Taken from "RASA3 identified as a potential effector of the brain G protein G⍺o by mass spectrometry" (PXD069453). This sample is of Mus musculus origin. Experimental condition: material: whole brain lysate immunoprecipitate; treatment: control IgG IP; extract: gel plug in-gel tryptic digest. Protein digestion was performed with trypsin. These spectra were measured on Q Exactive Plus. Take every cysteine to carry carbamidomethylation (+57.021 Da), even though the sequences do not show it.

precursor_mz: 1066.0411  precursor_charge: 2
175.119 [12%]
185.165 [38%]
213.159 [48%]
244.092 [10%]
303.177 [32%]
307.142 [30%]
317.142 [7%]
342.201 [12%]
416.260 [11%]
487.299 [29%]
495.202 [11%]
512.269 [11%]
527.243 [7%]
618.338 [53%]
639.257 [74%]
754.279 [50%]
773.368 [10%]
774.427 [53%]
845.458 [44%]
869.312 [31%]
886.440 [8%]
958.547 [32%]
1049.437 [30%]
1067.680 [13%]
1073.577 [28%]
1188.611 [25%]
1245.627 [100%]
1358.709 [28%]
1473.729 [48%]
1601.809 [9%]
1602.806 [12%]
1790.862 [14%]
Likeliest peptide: VIESTQDLGN(+0.98)DLAGVMALQR [secure]
Modified residues: deamidation on N10
Molecular formula: C89H151N25O33S
Calculated monoisotopic mass: 2130.0627 Da
Precursor mass error: +2.3 ppm
Cleavages seen: 16 of 19
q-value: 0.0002
Protein match: Spectrin beta chain, non-erythrocytic 1 (Sptbn1, Q62261)
Annotated peaks:
175.119 y1
185.165 a2
213.159 b2
244.092 internal QD
303.177 y2
317.142 internal STQ
342.201 b3
416.260 y3
487.299 y4
512.269 b5-H2O
618.338 y5
773.368 b7
774.427 y7
845.458 y8
886.440 b8
958.547 y9
1073.577 y10
1188.611 y11
1245.627 y12
1358.709 y13
1473.729 y14
1601.809 y15
1602.806 y15 iso1